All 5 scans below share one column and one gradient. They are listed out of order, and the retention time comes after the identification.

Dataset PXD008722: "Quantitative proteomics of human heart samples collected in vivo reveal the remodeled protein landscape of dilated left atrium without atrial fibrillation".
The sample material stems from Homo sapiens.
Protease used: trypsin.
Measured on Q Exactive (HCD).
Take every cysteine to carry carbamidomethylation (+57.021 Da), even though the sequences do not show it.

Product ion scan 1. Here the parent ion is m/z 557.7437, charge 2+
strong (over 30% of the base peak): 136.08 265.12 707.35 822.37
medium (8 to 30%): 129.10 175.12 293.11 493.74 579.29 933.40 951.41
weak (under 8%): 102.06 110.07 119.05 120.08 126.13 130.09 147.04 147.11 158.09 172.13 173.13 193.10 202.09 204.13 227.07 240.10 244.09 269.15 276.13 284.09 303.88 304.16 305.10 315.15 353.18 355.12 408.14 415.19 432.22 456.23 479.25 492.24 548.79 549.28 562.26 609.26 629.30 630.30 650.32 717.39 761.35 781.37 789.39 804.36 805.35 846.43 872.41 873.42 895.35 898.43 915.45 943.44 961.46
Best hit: YEN(deam)GAFQER [very high, 99%]
Annotation: Imm-Y at 136.08, y7 at 822.37, a2 at 265.12, y6 at 707.35, y8 at 951.41, y4 at 579.29, b2 at 293.11, y1 at 175.12, y8-H2O at 933.40, y3 at 432.22, y5 at 650.32, Imm-F at 120.08, y2 at 304.16, Imm-E at 102.06, int N(deam)GA at 244.09, y7-NH3 at 805.35, y7-H2O at 804.36, y3-NH3 at 415.19, b3 at 408.14, y4-NH3 at 562.26, int FQ at 276.13, y1-NH3 at 158.09
tR = 18.4 min

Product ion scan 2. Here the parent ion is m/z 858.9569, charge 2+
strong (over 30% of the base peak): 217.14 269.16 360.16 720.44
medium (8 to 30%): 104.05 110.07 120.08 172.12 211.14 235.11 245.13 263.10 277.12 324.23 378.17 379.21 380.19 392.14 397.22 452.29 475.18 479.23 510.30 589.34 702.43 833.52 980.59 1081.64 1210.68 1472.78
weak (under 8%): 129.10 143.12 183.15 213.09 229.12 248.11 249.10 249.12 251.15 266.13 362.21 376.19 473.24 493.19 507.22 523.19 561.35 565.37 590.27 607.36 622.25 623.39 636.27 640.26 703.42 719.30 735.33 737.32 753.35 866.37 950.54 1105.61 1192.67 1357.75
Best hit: MLDFETFLPILQHI [very high, 99%]
Annotation: y6 at 720.44, a2 at 217.14, b3 at 360.16, y2 at 269.16, y9 at 1081.64, y7 at 833.52, y4 at 510.30, b2 at 245.13, int PILQ at 452.29, Imm-M at 104.05, int PILQH at 589.34, y3-H2O at 379.21, y8 at 980.59, int DF-CO at 235.11, Imm-F at 120.08, y3-NH3 at 380.19, int DF at 263.10, int DFE at 392.14, y10 at 1210.68, y12 at 1472.78, Imm-H at 110.07, y3 at 397.22, a4 at 479.23, int FE at 277.12, int LP at 211.14, int LPI at 324.23, int FET at 378.17, int TF at 249.12, y11 at 1357.75, b4 at 507.22, int LP-CO at 183.15, y10-H2O at 1192.67, y6-NH3 at 703.42, b7-H2O at 866.37, b6-H2O at 719.30, int LD at 229.12, int DFET at 493.19, int LDF at 376.19, y5 at 623.39, b6 at 737.32, int QH at 266.13, b5 at 636.27, y2-H2O at 251.15, int TFL at 362.21
tR = 58.9 min

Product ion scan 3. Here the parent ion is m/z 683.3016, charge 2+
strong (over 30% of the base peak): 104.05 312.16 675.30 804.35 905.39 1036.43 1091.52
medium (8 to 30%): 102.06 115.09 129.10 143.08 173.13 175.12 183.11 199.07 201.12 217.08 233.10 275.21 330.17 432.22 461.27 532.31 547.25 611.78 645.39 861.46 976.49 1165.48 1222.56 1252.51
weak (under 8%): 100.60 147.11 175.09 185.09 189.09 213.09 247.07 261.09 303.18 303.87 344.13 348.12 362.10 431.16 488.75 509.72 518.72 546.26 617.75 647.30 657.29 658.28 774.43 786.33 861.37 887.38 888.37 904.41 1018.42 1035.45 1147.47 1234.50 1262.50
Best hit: LSEMTEQDQ(deam)QR [high, 95%]
Annotation: y7 at 905.39, y8 at 1036.43, y6 at 804.35, Imm-M at 104.05, b3-H2O at 312.16, y5 at 675.30, y10 at 1252.51, y9 at 1165.48, b3 at 330.17, b2 at 201.12, y3 at 432.22, y4 at 547.25, b2-H2O at 183.11, int SE at 217.08, a2 at 173.13, Imm-E at 102.06, y1 at 175.12, int MT at 233.10, int SE-H2O at 199.07, y2 at 303.18, y9-H2O at 1147.47, int SEM at 348.12, y6-H2O at 786.33, y8-H2O at 1018.42, y5-NH3 at 658.28, int SE-CO at 189.09, y7-H2O at 887.38, y10-H2O at 1234.50, y7-NH3 at 888.37, y8-H2O²⁺ at 509.72, int EM at 261.09, y5-H2O at 657.29, y10-H2O²⁺ at 617.75, y8²⁺ at 518.72
tR = 15.2 min

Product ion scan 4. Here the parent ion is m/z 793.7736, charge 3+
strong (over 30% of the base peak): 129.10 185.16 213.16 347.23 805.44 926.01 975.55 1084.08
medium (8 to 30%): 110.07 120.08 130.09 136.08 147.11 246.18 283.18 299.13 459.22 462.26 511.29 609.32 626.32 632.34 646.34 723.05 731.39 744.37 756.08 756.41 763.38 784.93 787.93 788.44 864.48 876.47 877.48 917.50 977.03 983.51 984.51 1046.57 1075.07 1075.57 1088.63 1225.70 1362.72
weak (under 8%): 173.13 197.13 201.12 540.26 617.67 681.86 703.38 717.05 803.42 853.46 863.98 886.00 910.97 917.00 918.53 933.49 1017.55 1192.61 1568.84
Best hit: LVGGTTPGKGGQTHLGLPVFN(deam)TVK [very high, 99%]
Annotation: a2 at 185.16, y18²⁺ at 926.01, y7 at 805.44, y22²⁺ at 1084.08, y9 at 975.55, y3 at 347.23, b2 at 213.16, y1-H2O at 129.10, y1 at 147.11, Imm-H at 110.07, y4 at 462.26, y10 at 1088.63, y22³⁺ at 723.05, y14²⁺ at 756.41, int PGK at 283.18, y22-NH3²⁺ at 1075.57, y5 at 609.32, b14²⁺ at 646.34, b16²⁺ at 731.39, y17²⁺ at 877.48, int PVFN(deam) at 459.22, b17²⁺ 13C at 788.44, y1-NH3 at 130.09, y18-NH3²⁺ at 917.50, y23³⁺ at 756.08, b6-H2O at 511.29, b17²⁺ at 787.93, Imm-F at 120.08, y22-H2O²⁺ at 1075.07, y2 at 246.18, y11 at 1225.70, y15²⁺ at 784.93, y8 at 918.53, y15 at 1568.84, b19²⁺ at 886.00, int TV-CO at 173.13, int PV at 197.13, int TV at 201.12, y18-H2O²⁺ at 917.00
tR = 41.8 min

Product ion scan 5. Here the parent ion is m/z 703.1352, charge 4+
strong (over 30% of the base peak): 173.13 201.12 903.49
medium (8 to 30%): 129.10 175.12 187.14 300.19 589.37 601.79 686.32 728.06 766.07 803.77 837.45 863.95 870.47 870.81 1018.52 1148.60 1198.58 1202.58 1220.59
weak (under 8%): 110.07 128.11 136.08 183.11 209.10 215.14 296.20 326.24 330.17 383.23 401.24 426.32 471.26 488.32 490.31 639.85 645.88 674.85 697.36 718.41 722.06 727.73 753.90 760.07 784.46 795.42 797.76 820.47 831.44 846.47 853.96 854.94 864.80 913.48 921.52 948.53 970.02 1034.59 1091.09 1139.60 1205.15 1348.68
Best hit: SIVTLDGGKLVHLQKW(ox)DGQETTLVR [high, 90%]
Annotation: a2 at 173.13, b2 at 201.12, y8 at 903.49, y9 at 1018.52, y23³⁺ 13C at 870.81, y22³⁺ at 837.45, int TL-CO at 187.14, y10-H2O²⁺ at 601.79, y10 at 1220.59, y20³⁺ at 766.07, y21³⁺ at 803.77, y19³⁺ 13C at 728.06, y14²⁺ at 863.95, y5 at 589.37, y10-H2O at 1202.58, y23³⁺ at 870.47, y20²⁺ at 1148.60, b3 at 300.19, y1 at 175.12, y19²⁺ at 1091.09, y19³⁺ at 727.73, y6 at 718.41, y11²⁺ at 674.85, y13²⁺ at 795.42, int TL at 215.14, y16²⁺ at 970.02, y15²⁺ at 913.48, Imm-H at 110.07, b4-H2O at 383.23, b4 at 401.24, y11 at 1348.68, y7 at 846.47, y4 at 488.32, b2-H2O at 183.11, y14-H2O²⁺ at 854.94, int TLD at 330.17, y20-H2O²⁺ at 1139.60, y21²⁺ at 1205.15
tR = 43.6 min